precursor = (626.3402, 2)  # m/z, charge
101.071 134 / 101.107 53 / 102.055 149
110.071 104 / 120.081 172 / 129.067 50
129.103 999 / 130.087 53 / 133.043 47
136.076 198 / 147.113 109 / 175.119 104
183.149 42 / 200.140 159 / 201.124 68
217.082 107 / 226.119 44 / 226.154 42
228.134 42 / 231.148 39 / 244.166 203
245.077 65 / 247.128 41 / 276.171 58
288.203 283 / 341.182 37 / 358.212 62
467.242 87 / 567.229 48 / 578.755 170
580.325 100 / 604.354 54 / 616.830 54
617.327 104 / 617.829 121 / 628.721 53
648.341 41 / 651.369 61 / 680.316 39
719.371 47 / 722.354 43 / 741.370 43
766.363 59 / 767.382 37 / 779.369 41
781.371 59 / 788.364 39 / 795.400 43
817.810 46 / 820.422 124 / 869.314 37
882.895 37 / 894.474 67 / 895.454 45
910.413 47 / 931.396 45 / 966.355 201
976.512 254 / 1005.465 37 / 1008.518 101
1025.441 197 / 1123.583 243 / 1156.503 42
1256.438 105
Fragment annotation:
  147.113 y1 +K
  244.166 y2 +P
  358.212 y3 +N
  604.354 y5 +FV
  719.371 y6 +D
  820.422 y7 +T
  976.512 y9 +GV
  1123.583 y10 +F
  276.171 b2 +KF
  648.341 b6
  795.400 b7 +F
  894.474 b8 +V
  1008.518 b9 +N
  129.103 y1-H2O
  130.087 y1-NH3
  226.154 y2-H2O
  341.182 y3-NH3
  101.107 a1
  617.829 prec-NH3(2+)
  120.081 imm F
Best candidate: KFGVTDFVNPK (prob. 99%)
Modified residues: none
Chemical formula: C59H90N14O16
Calculated mass: 1250.6659 Da
Backbone bonds with an ion: 9 of 10
Order taken from the database: G3-V4

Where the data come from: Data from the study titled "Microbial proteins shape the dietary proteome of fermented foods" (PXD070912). The protein sample was treated with trypsin for digestion. Mass spectrometer: Orbitrap Exploris 480. Fragmentation method: HCD.